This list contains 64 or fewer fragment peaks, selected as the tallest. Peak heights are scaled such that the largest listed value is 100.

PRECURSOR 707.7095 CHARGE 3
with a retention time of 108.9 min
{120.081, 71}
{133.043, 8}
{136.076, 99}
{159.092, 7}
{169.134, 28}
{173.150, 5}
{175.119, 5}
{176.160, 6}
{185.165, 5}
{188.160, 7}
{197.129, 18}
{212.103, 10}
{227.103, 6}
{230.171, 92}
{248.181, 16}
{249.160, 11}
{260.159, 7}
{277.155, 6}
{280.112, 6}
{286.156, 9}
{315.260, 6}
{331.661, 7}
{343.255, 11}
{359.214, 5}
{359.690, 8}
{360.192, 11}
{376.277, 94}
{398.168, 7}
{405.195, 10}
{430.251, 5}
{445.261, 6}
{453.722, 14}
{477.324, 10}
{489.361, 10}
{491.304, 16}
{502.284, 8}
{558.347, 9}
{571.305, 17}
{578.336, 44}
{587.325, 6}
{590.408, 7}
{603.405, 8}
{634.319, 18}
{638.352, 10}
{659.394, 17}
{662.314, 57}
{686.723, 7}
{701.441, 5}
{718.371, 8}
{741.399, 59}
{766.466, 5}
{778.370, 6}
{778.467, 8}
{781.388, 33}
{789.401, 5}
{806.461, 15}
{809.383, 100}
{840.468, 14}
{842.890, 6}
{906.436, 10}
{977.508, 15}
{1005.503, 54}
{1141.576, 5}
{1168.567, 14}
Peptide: (tmt)-SQGC(cam)FPVYLVYSDK(tmt) (secure)
Modified residues: a TMT 6/10/11-plex tag on the N-terminus, carbamidomethylation on C4 and a TMT 6/10/11-plex tag on K14
Matched intensity: 73%
Protein: Nischarin (Nisch, Q80TM9)
Species: Mus musculus
Measured neutral mass: 2120.107 Da
Order not fixed by the main ion series: S1-Q2
Labelled peaks: Imm-F at 120.08, Imm-C(cam) at 133.04, Imm-Y at 136.08, PV-CO internal at 169.13, PV internal at 197.13, whole tag at 230.17, YL-CO internal at 249.16, YL internal at 277.16, PVY internal at 360.19, y1 at 376.28, b2 at 445.26, y2 at 491.30, b3 at 502.28, y3 at 578.34, a4 at 634.32, b4 at 662.31, y4 at 741.40, a5 at 781.39, b5 at 809.38, y5 at 840.47, b6 at 906.44, a7 at 977.51, b7 at 1005.50, b8 at 1168.57

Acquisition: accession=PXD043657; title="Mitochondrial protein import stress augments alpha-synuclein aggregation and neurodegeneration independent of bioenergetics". The analysed material came from Mus musculus. Experimental condition: material: spinal cord, Triton X-100 insoluble fraction; extract: 0.5% Triton X-100 insoluble fraction. Proteolysis was carried out with trypsin. Mass spectrometer: Orbitrap Fusion Lumos.